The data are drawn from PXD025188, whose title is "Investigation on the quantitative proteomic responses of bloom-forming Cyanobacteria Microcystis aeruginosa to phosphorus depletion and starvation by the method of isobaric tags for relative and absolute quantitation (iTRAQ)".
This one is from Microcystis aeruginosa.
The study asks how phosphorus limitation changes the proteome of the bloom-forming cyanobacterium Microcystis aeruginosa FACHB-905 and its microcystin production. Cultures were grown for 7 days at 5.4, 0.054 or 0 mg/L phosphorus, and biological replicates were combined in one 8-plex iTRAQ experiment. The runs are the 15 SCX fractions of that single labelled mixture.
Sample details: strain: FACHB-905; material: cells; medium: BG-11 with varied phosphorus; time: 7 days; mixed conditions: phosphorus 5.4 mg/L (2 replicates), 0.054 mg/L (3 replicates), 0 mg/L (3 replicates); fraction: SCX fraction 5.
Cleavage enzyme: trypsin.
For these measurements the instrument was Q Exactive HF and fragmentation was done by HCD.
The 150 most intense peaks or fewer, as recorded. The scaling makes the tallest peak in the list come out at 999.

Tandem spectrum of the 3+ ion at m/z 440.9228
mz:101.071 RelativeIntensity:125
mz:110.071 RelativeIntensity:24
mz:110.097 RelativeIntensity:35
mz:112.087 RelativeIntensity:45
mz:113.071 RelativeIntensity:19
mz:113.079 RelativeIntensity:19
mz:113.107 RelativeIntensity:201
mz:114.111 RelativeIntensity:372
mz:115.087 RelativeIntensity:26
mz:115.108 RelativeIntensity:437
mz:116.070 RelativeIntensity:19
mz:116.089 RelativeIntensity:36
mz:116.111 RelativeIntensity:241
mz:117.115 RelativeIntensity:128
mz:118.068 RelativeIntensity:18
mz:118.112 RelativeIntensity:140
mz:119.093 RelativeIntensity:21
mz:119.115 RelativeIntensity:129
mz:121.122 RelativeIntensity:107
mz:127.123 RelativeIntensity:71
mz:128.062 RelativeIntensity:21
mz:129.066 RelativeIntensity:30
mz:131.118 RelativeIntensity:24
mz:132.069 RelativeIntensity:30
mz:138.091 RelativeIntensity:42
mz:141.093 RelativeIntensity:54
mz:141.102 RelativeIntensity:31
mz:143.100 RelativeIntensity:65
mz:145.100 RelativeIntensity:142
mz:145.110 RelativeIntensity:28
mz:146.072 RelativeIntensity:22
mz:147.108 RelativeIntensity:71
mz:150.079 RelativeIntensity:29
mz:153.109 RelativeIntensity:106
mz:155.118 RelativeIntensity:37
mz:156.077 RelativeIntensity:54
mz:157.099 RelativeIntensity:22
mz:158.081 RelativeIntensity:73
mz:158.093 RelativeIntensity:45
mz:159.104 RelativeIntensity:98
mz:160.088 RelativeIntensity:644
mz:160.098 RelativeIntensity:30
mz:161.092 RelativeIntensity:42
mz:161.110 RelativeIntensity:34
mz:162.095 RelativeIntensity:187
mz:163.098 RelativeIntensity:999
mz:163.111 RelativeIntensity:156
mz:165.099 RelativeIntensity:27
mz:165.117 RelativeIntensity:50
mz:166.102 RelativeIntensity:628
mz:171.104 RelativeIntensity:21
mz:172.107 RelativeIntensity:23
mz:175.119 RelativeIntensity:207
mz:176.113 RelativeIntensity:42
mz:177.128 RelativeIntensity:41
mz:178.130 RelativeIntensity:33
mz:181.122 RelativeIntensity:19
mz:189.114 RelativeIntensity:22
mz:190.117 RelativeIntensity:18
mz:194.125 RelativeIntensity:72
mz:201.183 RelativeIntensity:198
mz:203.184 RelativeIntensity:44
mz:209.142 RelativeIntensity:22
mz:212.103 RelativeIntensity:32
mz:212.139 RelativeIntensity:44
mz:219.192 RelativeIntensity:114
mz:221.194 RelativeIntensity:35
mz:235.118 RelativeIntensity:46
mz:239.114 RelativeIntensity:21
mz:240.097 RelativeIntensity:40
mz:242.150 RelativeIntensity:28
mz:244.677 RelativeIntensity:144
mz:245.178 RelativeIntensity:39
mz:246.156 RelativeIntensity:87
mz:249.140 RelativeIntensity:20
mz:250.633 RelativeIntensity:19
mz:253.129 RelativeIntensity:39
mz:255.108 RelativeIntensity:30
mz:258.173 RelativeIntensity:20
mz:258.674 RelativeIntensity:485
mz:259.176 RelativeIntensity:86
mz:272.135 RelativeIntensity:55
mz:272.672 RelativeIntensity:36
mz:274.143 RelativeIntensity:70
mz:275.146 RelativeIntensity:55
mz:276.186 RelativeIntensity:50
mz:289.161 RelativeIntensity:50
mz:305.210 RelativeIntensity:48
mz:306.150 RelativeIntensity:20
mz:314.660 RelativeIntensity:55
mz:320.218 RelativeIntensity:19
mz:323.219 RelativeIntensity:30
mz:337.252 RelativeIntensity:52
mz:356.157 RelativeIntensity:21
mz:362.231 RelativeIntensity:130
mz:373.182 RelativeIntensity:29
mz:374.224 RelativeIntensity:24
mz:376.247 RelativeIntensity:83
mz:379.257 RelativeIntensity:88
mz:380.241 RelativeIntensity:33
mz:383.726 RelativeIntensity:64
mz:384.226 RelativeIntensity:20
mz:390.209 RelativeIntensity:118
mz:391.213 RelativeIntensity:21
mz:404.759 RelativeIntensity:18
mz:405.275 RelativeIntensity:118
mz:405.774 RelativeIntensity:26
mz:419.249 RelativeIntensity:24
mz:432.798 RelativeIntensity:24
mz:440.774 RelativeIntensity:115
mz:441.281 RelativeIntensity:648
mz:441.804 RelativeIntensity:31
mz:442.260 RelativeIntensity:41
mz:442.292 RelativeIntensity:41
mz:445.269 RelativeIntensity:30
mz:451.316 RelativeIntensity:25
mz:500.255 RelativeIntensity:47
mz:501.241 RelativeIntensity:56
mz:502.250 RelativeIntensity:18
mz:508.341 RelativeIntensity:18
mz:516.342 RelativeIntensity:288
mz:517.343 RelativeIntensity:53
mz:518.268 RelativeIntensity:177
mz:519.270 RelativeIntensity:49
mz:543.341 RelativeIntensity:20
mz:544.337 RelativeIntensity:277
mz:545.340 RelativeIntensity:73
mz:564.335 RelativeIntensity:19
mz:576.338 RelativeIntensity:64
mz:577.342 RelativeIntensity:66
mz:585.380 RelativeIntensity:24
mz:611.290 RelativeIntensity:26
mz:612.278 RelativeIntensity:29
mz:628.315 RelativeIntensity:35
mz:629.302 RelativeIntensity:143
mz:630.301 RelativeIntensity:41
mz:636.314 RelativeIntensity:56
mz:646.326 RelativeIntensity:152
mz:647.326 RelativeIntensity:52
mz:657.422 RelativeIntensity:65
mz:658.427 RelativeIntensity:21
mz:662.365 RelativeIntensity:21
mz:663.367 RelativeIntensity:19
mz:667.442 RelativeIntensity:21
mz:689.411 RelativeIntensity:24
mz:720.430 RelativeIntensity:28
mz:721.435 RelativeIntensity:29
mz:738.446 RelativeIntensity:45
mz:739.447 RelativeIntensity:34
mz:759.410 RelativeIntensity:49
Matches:
* [iTRAQ8plex]-GTVLQQTNR [firm]
Elemental formula: C48[13C]7H97N18[15N]O18; Monoisotopic mass: 1319.7464 Da; Error: +0.1 ppm; Bond coverage: 7 of 8; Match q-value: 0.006; Taxon: Microcystis aeruginosa; Observed mass: 1319.747 Da
Assignments: reporter ion 115.108; reporter ion 114.111; b3-H2O 544.337; reporter ion 116.111; y1 175.119; reporter ion 113.107; y4 518.268; y5 646.326; y5-NH3 629.302; reporter ion 118.112; b1 362.231; reporter ion 119.115; reporter ion 117.115; Q immonium 101.071; y3 390.209; reporter ion 121.122; b3-H2O 13C 545.340; b4-H2O 657.422; y4-NH3 501.241; y5-H2O++ 314.660; y2-NH3 272.135; y5 13C 647.326; y2 289.161; y6 759.410; y4 13C 519.270; cleaved tag 305.210; y4-H2O 500.255; y1-NH3 158.093; R-NH3 immonium 112.087; y5-NH3 13C 630.301; y5-H2O 628.315; b2-H2O 445.269; y3-NH3 373.182; y3 13C 391.213; b4-H2O 13C 658.427; y4-H2O++ 250.633